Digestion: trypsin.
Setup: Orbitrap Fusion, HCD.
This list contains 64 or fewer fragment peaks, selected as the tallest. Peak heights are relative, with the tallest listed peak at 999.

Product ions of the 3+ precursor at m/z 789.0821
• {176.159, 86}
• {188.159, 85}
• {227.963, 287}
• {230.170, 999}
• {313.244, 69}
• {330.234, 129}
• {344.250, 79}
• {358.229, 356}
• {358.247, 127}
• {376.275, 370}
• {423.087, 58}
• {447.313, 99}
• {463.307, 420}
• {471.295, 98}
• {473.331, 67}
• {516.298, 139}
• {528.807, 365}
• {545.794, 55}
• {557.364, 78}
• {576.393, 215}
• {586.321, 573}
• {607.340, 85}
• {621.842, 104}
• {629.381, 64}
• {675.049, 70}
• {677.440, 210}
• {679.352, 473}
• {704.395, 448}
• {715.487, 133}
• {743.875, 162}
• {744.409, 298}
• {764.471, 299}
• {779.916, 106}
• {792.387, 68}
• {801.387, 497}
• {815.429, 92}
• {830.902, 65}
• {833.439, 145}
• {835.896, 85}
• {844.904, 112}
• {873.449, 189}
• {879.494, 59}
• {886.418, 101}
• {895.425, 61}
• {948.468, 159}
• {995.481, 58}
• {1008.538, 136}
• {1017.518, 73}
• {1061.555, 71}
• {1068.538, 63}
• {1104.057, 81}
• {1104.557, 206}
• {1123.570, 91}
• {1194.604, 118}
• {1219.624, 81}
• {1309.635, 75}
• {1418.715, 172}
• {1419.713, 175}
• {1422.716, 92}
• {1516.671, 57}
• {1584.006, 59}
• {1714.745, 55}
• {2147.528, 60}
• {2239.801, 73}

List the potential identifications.
#1 (+229.16)-QK(+229.16)PEDDADEDSTLSK(+229.16) (confidence 0.99)

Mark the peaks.
y1+ 376.275, y2+ 463.307, y3+ 576.393, y4+ 677.440, y5+ 764.471, y6+ 879.494, y7+ 1008.538, y8+ 1123.570, y9+ 1194.604, y10+ 1309.635, b1+ 358.229, b2+ 715.487, b2++ 358.247, b4++ 471.295, b5++ 528.807, b6++ 586.321, b7++ 621.842, b8++ 679.352, b9++ 743.875, b10++ 801.387, b11++ 844.904, b12++ 895.425, b14++ 995.481, b10-H2O++ 792.387, b11-H2O++ 835.896, b12-H2O++ 886.418, a1+ 330.234, whole tag 230.170

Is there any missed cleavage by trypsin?
Zero.